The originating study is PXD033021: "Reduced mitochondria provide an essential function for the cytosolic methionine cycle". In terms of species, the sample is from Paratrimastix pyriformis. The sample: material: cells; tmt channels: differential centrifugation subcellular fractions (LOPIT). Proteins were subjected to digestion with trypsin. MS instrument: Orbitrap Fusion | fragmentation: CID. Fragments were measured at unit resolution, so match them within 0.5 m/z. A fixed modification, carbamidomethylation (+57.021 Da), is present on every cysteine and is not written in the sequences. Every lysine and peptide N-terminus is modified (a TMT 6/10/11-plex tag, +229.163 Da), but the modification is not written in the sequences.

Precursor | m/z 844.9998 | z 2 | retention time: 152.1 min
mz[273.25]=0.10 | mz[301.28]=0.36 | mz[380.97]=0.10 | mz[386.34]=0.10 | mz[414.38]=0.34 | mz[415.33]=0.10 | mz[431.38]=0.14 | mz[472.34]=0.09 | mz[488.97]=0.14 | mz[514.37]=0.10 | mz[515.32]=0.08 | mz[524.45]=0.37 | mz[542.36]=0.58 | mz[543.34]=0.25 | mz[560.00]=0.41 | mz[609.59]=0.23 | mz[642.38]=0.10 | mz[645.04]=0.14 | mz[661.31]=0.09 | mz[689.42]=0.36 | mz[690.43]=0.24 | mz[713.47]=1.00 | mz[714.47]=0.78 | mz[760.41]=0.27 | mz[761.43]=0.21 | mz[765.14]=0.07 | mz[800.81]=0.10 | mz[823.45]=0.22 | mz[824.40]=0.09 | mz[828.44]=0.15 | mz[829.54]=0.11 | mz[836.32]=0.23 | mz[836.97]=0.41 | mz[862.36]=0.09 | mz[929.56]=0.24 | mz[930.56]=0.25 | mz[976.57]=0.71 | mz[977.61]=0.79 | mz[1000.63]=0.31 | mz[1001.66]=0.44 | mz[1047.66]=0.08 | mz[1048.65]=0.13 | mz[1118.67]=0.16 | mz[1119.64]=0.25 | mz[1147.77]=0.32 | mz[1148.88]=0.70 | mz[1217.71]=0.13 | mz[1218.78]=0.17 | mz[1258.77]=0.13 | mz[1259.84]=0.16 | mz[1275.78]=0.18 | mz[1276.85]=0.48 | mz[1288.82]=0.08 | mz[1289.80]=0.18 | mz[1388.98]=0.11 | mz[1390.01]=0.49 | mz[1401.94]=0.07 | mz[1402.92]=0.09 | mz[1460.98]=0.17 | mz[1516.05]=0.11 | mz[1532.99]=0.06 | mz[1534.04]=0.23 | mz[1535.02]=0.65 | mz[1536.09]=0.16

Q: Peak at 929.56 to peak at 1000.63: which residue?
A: The residue matching the gap of 71.07 is alanine (A), residue mass 71.04.

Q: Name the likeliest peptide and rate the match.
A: ALQFATDAAVAILR
Posterior probability: 99%

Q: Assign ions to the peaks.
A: a_1 at 273.25, b_1 at 301.28, a_2 at 386.34, b_2 at 414.38, b_2 iso1 at 415.33, y_4 at 472.34, a_3 at 514.37, b_3-H2O at 524.45, b_3 at 542.36, b_3 iso1 at 543.34, y_6 at 642.38, b_4 at 689.42, y_7 at 713.47, b_5 at 760.41, y_8 at 828.44, precursor-H2O^2 at 836.32, precursor-NH3^2 at 836.97, y_9 at 929.56, b_7 at 976.57, y_10 at 1000.63, b_8 at 1047.66, b_9 at 1118.67, y_11 at 1147.77, b_10 at 1217.71, y_12-NH3 at 1258.77, y_12 at 1275.78, b_11 at 1288.82, b_12 at 1401.94